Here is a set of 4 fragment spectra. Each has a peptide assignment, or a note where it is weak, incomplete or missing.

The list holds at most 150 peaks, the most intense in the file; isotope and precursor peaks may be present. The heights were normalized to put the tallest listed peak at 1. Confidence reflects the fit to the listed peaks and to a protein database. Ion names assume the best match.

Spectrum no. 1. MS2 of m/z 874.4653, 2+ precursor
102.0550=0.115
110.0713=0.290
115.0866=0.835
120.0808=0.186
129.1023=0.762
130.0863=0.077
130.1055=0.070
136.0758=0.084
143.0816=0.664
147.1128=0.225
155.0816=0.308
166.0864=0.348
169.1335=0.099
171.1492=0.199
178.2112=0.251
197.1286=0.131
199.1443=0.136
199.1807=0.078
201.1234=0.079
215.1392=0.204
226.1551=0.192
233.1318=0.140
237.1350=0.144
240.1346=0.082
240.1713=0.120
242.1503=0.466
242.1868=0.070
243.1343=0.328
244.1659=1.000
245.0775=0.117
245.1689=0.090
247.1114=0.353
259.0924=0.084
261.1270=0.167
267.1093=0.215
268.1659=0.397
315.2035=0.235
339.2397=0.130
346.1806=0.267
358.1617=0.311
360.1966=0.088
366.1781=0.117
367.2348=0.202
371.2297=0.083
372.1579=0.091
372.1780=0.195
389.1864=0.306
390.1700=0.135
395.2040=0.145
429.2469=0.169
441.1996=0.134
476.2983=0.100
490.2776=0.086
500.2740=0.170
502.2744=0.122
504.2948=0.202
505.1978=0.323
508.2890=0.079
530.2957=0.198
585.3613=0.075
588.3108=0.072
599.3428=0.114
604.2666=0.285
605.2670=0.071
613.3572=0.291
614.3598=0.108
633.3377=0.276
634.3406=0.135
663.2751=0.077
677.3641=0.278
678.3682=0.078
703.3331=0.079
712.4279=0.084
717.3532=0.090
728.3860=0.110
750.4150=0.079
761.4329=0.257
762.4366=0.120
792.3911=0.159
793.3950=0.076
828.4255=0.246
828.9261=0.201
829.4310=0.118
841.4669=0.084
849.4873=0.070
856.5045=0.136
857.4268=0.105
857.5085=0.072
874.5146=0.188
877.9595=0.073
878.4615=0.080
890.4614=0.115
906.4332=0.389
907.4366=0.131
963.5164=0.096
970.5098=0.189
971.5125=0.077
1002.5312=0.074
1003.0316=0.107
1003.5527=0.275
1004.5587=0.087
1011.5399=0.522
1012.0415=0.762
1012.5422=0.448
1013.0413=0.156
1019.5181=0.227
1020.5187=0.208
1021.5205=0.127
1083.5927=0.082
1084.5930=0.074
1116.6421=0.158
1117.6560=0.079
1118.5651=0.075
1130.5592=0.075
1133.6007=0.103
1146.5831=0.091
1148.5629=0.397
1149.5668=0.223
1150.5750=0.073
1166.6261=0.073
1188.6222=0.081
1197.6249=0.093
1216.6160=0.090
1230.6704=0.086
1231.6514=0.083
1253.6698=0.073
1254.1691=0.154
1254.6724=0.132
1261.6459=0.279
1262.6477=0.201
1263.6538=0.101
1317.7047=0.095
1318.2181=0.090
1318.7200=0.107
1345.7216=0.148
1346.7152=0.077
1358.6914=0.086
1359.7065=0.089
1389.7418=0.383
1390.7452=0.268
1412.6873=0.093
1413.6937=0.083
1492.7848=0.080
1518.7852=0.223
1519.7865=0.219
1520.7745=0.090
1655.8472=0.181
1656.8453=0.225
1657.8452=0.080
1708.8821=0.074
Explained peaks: no assignments
Interpretation: unassigned

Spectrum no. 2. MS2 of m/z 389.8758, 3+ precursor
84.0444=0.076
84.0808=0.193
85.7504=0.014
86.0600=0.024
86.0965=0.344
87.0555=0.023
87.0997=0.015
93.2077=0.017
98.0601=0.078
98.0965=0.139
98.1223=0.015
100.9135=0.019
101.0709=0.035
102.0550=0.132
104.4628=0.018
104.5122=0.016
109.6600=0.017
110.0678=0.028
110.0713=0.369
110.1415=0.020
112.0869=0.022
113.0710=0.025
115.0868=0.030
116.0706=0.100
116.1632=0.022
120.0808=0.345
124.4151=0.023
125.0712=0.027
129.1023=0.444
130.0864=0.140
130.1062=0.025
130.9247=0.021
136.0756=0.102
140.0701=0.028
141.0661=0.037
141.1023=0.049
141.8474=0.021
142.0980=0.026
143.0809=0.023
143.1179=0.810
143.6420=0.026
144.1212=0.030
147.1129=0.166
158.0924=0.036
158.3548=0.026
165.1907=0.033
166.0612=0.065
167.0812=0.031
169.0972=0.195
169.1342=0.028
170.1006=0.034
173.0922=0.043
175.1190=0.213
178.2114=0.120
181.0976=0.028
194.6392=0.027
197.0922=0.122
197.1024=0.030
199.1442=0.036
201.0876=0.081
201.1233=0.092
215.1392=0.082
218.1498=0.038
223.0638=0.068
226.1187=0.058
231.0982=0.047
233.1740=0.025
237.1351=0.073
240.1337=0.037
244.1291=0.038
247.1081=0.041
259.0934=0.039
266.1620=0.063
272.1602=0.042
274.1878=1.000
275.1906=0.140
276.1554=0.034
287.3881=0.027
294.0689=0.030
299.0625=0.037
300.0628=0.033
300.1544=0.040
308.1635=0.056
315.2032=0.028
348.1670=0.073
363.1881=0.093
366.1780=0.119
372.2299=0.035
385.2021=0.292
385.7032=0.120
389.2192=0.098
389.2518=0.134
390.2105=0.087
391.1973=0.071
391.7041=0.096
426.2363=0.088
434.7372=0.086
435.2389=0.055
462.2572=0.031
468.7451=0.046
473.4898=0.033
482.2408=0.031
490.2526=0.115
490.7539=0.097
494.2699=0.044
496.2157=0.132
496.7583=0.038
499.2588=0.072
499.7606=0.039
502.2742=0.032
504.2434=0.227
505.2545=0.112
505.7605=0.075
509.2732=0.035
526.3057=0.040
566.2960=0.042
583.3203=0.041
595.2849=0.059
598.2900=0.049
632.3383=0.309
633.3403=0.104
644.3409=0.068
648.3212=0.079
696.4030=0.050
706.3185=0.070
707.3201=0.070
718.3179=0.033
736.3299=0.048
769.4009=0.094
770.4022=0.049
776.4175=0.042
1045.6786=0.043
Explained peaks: no assignments
Interpretation: none found

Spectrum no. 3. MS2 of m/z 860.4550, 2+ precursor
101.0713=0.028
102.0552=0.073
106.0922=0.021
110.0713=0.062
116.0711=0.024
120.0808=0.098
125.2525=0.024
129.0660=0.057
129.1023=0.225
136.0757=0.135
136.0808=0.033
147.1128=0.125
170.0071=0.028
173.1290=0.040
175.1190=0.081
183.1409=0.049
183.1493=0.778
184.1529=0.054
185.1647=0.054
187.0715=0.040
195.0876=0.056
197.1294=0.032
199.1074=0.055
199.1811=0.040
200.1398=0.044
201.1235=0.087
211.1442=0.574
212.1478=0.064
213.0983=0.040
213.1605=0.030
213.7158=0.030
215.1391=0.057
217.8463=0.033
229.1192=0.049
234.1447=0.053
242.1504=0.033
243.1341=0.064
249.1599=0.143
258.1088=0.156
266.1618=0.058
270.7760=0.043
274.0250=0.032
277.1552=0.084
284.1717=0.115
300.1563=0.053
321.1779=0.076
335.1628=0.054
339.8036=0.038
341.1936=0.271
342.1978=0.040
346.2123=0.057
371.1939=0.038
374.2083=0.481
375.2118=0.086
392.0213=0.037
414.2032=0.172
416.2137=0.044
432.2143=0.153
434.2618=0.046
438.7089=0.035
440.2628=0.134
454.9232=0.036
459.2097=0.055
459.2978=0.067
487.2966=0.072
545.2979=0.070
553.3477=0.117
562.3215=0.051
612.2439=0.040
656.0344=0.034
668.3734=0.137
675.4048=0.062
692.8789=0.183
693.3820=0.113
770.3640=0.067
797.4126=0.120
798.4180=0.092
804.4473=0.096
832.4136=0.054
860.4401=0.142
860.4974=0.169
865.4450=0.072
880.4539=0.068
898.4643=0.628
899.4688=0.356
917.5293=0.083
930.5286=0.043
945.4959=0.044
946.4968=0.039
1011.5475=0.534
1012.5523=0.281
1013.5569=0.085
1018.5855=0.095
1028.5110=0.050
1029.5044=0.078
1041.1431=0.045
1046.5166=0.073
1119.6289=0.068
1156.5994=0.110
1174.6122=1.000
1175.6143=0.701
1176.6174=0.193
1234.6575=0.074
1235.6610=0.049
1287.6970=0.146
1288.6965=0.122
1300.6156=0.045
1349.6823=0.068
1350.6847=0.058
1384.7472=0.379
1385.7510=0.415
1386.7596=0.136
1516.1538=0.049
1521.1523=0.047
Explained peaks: no assignments
Interpretation: unassigned

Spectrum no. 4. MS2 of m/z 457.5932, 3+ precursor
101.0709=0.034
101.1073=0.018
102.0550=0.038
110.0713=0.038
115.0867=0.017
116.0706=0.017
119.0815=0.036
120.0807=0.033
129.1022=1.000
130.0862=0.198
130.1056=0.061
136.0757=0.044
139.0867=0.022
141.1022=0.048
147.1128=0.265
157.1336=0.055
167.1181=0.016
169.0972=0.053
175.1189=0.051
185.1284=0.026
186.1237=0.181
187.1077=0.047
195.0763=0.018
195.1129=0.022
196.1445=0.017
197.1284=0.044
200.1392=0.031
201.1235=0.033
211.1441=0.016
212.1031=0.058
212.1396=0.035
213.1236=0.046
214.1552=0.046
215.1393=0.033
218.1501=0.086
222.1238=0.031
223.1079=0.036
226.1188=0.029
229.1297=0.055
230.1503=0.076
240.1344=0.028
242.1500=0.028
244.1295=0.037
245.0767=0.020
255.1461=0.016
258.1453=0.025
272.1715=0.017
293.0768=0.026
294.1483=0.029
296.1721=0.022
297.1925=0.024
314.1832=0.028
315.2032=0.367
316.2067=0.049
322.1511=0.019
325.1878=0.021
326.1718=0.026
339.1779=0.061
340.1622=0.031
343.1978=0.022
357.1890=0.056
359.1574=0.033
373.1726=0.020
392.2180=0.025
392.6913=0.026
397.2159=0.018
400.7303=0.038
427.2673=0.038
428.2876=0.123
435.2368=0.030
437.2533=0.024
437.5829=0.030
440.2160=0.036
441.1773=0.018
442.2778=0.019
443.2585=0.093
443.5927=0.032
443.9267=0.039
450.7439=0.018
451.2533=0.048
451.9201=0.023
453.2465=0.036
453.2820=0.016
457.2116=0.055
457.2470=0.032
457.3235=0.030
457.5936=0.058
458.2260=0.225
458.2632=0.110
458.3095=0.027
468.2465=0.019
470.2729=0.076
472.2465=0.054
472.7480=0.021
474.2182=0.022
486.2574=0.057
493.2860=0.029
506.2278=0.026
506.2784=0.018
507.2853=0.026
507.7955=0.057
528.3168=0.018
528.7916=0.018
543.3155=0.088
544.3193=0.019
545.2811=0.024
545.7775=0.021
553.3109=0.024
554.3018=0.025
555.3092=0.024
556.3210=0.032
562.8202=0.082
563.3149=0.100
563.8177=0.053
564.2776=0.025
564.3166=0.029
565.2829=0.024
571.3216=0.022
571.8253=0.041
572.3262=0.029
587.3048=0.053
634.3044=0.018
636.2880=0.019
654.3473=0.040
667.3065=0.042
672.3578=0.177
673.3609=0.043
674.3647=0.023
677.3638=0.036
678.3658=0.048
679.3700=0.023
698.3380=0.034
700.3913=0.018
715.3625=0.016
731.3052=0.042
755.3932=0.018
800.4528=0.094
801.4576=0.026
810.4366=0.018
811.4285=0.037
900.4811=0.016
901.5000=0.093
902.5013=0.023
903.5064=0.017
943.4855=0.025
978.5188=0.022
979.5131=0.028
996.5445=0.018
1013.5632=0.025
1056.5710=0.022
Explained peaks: {"147.1128": "y1 +K", "218.1501": "y2 +A", "315.2032": "y3 +P", "428.2876": "y4 +L", "543.3155": "y5 +D", "672.3578": "y6 +E", "800.4528": "y7 +K", "400.7303": "y7²⁺", "901.5000": "y8 +T", "451.2533": "y8²⁺", "507.7955": "y9²⁺ +I", "943.4855": "b8", "472.2465": "b8²⁺", "1056.5710": "b9 +L", "129.1022": "y1-H2O", "130.0862": "y1-NH3", "201.1235": "y2-NH3", "297.1925": "y3-H2O", "654.3473": "y6-H2O", "392.2180": "y7-NH3²⁺", "563.3149": "y10-H2O²⁺", "810.4366": "b7-H2O", "811.4285": "b7-NH3", "200.1392": "a2", "451.9201": "p-NH3³⁺", "457.5936": "p³⁺", "326.1718": "internal-DLP", "373.1726": "internal-KED", "474.2182": "internal-TKED", "486.2574": "internal-KEDL", "101.1073": "Imm-K", "102.0550": "Imm-E", "130.1056": "y1-H2O M+1", "316.2067": "y3 M+1", "472.7480": "b8²⁺ M+1", "544.3193": "y5 M+1", "563.8177": "y10-H2O²⁺ M+1", "564.3166": "y10-H2O²⁺ M+2", "673.3609": "y6 M+1", "674.3647": "y6 M+2", "801.4576": "y7 M+1", "902.5013": "y8 M+1", "903.5064": "y8 M+2"}
Interpretation: [Acetyl]-GKQ[Deamidated]ITKEDLPAK (0.90)
Precursor error: +9.1 ppm; Intensity explained: 49%; Order taken from the database: G1-Q3

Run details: The biological source of the sample is Borreliella burgdorferi. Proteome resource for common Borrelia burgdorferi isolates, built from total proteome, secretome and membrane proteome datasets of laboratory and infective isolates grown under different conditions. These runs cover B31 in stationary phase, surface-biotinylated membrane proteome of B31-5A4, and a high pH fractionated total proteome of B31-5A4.